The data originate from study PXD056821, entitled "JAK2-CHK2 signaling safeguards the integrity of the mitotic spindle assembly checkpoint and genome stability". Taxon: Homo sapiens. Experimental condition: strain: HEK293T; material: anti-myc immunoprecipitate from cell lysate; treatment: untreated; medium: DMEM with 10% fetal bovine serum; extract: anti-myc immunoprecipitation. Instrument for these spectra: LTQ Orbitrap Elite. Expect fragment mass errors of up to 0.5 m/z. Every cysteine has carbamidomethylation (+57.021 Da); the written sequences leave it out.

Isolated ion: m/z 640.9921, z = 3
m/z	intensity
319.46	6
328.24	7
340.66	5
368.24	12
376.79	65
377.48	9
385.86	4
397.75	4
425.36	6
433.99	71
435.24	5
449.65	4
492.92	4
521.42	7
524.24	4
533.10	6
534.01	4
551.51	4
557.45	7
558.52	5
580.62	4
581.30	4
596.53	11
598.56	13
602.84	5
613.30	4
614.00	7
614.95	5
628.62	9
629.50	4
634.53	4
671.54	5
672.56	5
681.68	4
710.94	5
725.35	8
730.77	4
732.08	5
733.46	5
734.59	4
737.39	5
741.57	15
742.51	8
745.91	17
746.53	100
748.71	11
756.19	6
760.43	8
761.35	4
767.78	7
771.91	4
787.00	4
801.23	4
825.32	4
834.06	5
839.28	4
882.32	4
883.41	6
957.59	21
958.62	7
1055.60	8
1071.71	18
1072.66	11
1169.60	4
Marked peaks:
1055.60 → y9
1169.60 → y10
376.79 → b6(2+)
433.99 → b7(2+)
598.56 → b10(2+)
524.24 → y4-H2O
557.45 → y5-H3PO4
628.62 → y6-H3PO4
741.57 → y7-H3PO4
957.59 → y9-H3PO4
1071.71 → y10-H3PO4
834.06 → y15-H3PO4(2+)
629.50 → y6-H3PO4 iso1
742.51 → y7-H3PO4 iso1
958.62 → y9-H3PO4 iso1
1072.66 → y10-H3PO4 iso1
Candidate sequences:
- RRPLNN[+0.9840]NSEIALS[+79.9663]LSR [50%]
- RRPLNNN[+0.9840]SEIALS[+79.9663]LSR [20%]
- RRPLN[+0.9840]NNSEIALSLS[+79.9663]R [15%]
- RRPLN[+0.9840]NNSEIALS[+79.9663]LSR [10%]
From protein: Serine/threonine-protein kinase Chk2 (CHEK2, O96017) | Protein positions: 180-195